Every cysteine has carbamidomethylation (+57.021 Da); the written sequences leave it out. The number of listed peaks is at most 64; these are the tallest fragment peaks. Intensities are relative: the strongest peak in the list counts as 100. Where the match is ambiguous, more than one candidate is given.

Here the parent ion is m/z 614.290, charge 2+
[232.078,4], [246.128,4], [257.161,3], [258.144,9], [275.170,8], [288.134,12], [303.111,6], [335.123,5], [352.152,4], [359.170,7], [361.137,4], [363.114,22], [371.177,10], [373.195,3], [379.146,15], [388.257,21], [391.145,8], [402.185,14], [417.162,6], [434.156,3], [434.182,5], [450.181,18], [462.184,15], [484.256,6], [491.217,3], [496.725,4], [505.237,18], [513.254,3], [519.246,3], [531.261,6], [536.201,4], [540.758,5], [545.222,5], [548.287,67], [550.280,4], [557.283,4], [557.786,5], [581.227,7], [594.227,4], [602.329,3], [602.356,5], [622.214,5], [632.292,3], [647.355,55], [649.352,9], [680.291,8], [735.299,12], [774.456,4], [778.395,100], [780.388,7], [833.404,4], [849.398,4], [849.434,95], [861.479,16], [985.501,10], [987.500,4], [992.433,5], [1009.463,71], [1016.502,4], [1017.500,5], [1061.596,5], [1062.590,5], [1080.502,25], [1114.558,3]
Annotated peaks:
257.161	y2-H2O+
258.144	y2-NH3+
275.170	y2+
303.111	internal ACA
361.137	b3-H2O+
363.114	internal CAM
379.146	b3+
388.257	y3+
391.145	internal MVC
402.185	internal CIQ
434.156	internal ACAM
450.181	b4+
462.184	internal CAMV
496.725	y8-NH3++
505.237	y8++
531.261	y4-NH3+
540.758	y9++
548.287	y4+
581.227	b5+
647.355	y5+
680.291	b6+
778.395	y6+
849.434	y7+
992.433	y8-NH3+
1009.463	y8+
1080.502	y9+
Top candidate: FACAMVCIQK
Confidence: 99%
Next best: -
Formula: C52H86N14O14S3; Theoretical neutral mass: 1226.5610 Da; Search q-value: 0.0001; Measured neutral mass: 1226.565 Da

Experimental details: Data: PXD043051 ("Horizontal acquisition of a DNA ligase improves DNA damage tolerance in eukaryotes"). Species sampled: Adineta vaga. Sample details: material: whole animal soluble protein extract. The digestion used trypsin. Mass spectrometer: timsTOF Pro.